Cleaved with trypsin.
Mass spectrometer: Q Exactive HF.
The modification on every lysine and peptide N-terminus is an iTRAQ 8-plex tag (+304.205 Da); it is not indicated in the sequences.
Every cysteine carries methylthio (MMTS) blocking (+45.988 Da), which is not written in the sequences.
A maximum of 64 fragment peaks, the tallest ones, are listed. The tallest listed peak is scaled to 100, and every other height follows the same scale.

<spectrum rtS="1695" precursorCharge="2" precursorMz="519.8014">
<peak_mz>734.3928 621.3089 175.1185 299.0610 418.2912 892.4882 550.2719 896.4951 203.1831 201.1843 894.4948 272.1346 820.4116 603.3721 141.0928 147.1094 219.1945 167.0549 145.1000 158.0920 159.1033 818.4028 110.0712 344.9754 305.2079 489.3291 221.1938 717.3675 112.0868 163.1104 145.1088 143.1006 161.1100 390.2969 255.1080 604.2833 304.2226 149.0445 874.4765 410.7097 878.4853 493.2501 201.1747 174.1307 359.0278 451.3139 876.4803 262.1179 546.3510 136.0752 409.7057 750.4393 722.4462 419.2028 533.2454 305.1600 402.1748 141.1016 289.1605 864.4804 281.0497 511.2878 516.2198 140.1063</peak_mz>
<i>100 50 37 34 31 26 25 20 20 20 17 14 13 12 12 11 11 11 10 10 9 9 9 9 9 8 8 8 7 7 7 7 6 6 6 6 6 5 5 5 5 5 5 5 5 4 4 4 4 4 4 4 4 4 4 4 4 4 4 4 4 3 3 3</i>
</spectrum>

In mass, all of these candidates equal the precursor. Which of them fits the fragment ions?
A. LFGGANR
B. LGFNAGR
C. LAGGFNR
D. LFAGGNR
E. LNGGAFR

C fits best. b and y ions that find a matching peak: 6 for A, 4 for B, 11 for C, 6 for D and 4 for E.

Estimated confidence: very strong
Fragment ions:
imm(R-NH3) 112.09
y1-NH3 158.09
y1 175.12
int GGF 262.12
y2-NH3 272.13
y2 289.16
tag ion 305.21
a1 390.30
b1 418.29
y3-NH3 419.20
b2 489.33
y4 493.25
precursor-NH3(2+) 511.29
y5-NH3 533.25
b3 546.35
y5 550.27
b4 603.37
y6-NH3 604.28
y6 621.31
a5 722.45
b5 750.44
b6 864.48